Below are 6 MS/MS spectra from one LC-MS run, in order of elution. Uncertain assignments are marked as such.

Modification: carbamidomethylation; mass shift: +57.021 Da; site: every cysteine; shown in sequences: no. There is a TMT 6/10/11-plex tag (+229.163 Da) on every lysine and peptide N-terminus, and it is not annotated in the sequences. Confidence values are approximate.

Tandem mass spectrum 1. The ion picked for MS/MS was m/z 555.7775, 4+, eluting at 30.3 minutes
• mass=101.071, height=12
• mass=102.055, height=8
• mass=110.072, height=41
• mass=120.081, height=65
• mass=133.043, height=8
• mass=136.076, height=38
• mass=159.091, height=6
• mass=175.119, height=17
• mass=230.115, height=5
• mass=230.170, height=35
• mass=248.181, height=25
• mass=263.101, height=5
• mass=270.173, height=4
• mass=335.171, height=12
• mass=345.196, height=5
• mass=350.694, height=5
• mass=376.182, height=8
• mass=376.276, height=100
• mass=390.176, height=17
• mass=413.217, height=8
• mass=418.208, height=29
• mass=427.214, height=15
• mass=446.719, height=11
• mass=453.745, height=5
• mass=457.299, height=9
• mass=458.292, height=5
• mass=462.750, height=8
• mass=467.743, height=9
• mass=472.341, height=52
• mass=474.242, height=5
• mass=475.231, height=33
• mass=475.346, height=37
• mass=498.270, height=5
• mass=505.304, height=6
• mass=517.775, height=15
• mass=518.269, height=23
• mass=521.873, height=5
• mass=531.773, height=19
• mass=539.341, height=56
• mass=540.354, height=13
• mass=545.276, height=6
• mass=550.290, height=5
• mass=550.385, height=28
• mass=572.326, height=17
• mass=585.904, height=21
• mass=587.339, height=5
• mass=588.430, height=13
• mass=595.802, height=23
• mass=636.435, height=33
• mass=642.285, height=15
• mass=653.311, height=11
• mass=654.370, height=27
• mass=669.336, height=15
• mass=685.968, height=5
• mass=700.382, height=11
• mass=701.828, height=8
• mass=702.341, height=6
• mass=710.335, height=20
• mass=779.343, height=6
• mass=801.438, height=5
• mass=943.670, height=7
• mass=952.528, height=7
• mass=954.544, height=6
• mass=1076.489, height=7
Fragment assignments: 376.28 y1 +K | 539.34 y2 +Y | 270.17 y2++ | 654.37 y3 +D | 801.44 y4 +F | 345.20 b1 +D | 642.29 b3 +CH | 779.34 b4 +H | 390.18 b4++ | 446.72 b5++ +L | 475.23 b6++ +G | 531.77 b7++ +I | 595.80 b8++ +Q | 653.31 b9++ +N(+0.98) | 710.34 b10++ +N | 701.83 b10-NH3++ | 263.10 internal-FD | 101.07 immonium Q | 110.07 immonium H | 120.08 immonium F | 133.04 immonium C(cam) | 136.08 immonium Y | 230.17 cleaved tag
Top candidate: DCHHLGIQN(+0.98)NFDYK 75%; or DCHHLGIQNN(+0.98)FDYK 20%
These differ only in where the modification sits.

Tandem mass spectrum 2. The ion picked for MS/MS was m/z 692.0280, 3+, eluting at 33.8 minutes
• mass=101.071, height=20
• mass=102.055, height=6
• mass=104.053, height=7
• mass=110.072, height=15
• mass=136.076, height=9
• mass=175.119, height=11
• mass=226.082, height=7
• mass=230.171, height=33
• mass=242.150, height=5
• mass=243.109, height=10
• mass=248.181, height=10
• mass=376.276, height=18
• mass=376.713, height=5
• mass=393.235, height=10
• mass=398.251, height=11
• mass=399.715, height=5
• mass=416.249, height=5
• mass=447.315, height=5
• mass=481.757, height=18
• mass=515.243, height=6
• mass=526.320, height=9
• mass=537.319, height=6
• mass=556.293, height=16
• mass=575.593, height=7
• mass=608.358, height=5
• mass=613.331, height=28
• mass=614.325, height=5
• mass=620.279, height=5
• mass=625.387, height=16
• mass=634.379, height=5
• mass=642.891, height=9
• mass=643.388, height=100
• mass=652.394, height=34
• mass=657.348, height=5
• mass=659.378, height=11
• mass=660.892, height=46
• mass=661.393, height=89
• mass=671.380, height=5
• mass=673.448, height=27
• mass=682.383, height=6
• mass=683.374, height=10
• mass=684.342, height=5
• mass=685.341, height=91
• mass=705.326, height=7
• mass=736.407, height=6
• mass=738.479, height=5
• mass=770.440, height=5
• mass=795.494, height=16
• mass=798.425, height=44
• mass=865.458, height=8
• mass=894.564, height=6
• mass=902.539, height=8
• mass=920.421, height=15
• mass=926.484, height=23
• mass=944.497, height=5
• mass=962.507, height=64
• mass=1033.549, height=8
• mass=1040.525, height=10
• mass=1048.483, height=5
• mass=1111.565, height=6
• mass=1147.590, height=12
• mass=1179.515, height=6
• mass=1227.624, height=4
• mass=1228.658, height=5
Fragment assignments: 175.12 y1 +R | 705.33 y7 | 920.42 y9 +SQ | 1048.48 y10 +Q | 1179.52 y11 +M | 526.32 b3 +APQ | 625.39 b4 +V | 738.48 b5 +I | 795.49 b6 +G | 894.56 b7 +V | 608.36 b4-NH3 | 101.07 immonium Q | 104.05 immonium M | 230.17 cleaved tag
Top candidate: APQVIGVMQSQNSSAGNR as its M+1 isotope 90%

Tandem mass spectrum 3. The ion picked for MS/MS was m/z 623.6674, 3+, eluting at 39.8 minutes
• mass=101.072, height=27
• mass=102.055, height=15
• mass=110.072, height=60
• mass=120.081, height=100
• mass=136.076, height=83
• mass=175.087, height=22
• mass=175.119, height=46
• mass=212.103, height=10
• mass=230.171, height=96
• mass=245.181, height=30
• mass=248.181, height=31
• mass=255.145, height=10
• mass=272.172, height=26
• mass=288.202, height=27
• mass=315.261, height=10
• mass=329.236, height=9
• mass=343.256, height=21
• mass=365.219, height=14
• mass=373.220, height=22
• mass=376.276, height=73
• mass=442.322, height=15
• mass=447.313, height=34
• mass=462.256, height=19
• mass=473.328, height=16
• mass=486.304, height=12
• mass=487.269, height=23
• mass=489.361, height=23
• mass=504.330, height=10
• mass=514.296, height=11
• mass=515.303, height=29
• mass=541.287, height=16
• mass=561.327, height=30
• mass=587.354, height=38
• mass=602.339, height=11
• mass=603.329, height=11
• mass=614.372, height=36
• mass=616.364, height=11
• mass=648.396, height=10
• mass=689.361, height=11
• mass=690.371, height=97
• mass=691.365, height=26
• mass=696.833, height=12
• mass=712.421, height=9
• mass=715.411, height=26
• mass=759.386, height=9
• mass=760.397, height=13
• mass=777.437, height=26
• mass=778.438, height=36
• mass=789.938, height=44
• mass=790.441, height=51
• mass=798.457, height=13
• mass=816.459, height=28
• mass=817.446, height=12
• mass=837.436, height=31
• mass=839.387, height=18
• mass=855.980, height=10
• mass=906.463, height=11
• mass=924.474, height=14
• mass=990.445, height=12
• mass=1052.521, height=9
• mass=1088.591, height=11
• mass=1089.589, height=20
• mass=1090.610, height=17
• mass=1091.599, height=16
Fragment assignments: 175.12 y1 +R | 272.17 y2 +P | 373.22 y3 +T | 486.30 y4 +L | 587.35 y5 +T | 715.41 y6 +Q | 816.46 y7 +T | 462.26 b2 +TM | 561.33 b3 +V | 690.37 b4 +E | 837.44 b5 +F | 924.47 b6 +S | 1052.52 b7 +Q | 255.15 y2-NH3 | 906.46 b6-H2O | 101.07 immonium Q | 102.06 immonium E | 120.08 immonium F | 230.17 cleaved tag
Top candidate: TMVEFSQTQTLTPR as its M+1 isotope 99%

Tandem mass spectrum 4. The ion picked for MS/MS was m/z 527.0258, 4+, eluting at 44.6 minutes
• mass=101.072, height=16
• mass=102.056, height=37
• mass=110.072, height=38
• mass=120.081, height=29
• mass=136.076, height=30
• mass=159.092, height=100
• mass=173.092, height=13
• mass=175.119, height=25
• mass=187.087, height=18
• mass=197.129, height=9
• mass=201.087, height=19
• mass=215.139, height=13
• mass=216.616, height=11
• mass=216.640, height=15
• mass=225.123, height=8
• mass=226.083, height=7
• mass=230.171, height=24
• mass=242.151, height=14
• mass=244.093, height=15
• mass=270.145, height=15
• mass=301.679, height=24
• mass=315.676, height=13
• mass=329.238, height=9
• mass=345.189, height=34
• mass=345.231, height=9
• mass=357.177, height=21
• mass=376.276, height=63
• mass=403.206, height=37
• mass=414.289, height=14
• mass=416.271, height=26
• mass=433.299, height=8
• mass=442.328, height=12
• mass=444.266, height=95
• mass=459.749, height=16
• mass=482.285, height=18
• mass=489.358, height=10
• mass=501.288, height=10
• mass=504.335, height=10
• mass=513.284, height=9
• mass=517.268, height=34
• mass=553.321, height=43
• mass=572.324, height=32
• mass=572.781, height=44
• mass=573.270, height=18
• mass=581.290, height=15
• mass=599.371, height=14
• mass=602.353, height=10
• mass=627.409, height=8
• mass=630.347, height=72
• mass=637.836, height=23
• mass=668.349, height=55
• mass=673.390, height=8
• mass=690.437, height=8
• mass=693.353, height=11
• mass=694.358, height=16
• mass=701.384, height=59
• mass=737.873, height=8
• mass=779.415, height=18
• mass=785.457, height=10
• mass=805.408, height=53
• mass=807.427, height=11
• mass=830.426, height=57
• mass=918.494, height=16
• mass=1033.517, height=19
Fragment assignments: 175.12 y1 +R | 482.29 y4 +HGL | 553.32 y5 +A | 668.35 y6 +D | 805.41 y7 +H | 403.21 y7++ | 918.49 y8 +I | 459.75 y8++ | 1033.52 y9 +D | 517.27 y9++ | 581.29 y10++ +Q | 637.84 y11++ +L | 737.87 y13++ +AE | 444.27 b2 +DV | 630.35 b3 +W | 701.38 b4 +A | 830.43 b5 +E | 572.78 y10-NH3++ | 693.35 y12-H2O++ | 416.27 a2 | 602.35 a3 | 673.39 a4 | 173.09 internal-AE-CO | 201.09 internal-AE | 242.15 internal-LQ | 244.09 internal-QD | 357.18 internal-LQD | 101.07 immonium Q | 102.06 immonium E | 110.07 immonium H | 159.09 immonium W | 230.17 cleaved tag
Top candidate: DVWAELQDIHDAHGLR as its M+1 isotope 98%

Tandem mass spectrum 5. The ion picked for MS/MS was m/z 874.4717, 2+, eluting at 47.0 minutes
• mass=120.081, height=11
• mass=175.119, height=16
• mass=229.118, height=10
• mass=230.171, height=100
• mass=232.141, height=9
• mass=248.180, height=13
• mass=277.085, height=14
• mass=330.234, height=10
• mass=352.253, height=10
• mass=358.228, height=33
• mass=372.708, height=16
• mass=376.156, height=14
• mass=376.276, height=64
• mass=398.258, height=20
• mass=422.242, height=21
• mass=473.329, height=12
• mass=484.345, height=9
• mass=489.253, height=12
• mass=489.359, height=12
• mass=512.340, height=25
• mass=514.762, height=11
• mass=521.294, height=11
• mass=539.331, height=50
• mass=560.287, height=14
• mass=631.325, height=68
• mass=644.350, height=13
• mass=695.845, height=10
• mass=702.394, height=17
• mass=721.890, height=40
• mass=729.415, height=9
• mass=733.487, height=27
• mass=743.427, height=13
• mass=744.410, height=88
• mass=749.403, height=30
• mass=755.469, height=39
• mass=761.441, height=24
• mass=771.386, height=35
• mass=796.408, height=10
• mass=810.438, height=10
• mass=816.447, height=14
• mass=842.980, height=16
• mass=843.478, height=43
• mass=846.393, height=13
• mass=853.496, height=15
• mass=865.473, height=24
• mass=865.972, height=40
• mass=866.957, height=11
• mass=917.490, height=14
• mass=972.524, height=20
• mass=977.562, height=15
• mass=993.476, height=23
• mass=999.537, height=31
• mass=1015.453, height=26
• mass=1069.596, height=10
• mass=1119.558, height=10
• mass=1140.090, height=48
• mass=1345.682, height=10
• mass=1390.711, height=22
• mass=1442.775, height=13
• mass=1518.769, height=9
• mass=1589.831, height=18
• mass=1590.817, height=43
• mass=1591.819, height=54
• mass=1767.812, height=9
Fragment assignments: 376.28 y1 +K | 489.36 y2 +L | 733.49 y4 +ML | 999.54 y6 +E(+21.98)D | 1390.71 y9 +YLD | 358.23 b1 +Q | 521.29 b2 +Y | 749.40 b4 +LD | 1015.45 b6 +E(+21.98)D | 330.23 a1 | 865.47 precursor-H2O++ | 230.17 cleaved tag | 865.97 precursor-H2O++ 13C
Top candidate: QYLDEDMLLK + a sodium ion in place of a proton (+21.982 Da) (site open) 90%

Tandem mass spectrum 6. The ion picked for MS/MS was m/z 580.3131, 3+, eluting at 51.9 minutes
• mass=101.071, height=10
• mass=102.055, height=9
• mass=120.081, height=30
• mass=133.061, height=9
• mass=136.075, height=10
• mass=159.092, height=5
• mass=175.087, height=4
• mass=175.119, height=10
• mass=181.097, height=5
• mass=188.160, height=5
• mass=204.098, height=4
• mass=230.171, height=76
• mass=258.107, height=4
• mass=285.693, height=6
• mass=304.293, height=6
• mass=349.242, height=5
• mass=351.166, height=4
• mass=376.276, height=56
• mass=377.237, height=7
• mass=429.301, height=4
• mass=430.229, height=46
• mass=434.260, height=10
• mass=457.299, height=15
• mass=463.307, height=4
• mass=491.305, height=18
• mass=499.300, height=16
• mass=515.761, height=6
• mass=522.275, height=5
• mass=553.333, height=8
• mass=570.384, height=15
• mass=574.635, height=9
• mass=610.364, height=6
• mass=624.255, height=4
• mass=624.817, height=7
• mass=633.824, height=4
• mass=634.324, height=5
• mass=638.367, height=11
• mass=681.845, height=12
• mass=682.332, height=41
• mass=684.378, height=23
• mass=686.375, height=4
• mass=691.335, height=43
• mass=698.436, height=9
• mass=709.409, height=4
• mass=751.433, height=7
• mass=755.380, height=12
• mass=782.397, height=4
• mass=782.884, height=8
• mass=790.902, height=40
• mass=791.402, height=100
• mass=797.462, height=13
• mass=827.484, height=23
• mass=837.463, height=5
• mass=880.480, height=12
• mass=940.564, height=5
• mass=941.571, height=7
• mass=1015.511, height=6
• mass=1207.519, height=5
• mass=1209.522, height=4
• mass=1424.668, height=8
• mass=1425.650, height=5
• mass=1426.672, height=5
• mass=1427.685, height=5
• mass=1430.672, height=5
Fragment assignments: 376.28 y1 +K | 491.31 y2 +D | 638.37 y3 +F | 709.41 y4 +A | 837.46 y5 +Q | 624.82 y8++ +FLE(+21.98) | 681.85 y9++ +N | 377.24 b1 +F | 751.43 b4 +NFL | 349.24 a1 | 610.36 a3 | 574.64 precursor-NH3+++ | 101.07 immonium Q | 120.08 immonium F | 230.17 cleaved tag
Top candidate: FNFLEQAFDK + a sodium ion in place of a proton (+21.982 Da) (site open) 90%

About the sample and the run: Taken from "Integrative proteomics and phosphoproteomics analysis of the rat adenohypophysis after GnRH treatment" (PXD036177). Organism(s): Rattus norvegicus. Experimental condition: material: adenohypophysis; multiplexed conditions: negative control and GnRH (gonadorelin) treated. Enzyme used for proteolysis: trypsin. Fragmentation by HCD; spectra measured on Q Exactive HF.